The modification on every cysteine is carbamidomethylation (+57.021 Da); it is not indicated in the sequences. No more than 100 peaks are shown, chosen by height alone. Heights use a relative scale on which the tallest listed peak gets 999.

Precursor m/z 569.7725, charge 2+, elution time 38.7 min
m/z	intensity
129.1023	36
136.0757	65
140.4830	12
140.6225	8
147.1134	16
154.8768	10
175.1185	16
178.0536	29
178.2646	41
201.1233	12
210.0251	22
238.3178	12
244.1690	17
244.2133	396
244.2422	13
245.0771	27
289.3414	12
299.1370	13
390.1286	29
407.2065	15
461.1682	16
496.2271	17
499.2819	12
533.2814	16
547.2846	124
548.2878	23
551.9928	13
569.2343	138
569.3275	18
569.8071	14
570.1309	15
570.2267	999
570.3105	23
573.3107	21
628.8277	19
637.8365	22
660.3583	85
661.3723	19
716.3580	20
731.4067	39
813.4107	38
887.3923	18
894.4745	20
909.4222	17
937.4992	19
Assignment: EDYALGESVR
Probability correct: 99%
Mods: none
Molecular formula: C48H75N13O19
Theoretical neutral mass: 1137.5302 Da
Organism: Mus musculus
Neutral mass: 1137.530 Da
Stretches of unproven order: E1-D2, G6-V9
Annotated peaks: 136.0757 immonium Y, 175.1185 y1, 245.0771 b2, 390.1286 b3-H2O, 461.1682 b4-H2O, 547.2846 y5, 548.2878 y5 isotope, 660.3583 y6, 731.4067 y7, 894.4745 y8

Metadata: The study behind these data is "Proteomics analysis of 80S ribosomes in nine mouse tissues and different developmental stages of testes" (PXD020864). The sample was prepared from Mus musculus. Sample details: material: testis; time: 4 weeks postnatal; extract: 80S ribosome (monosome) proteins. The digestion used trypsin. Acquisition: HCD on Orbitrap Fusion Lumos.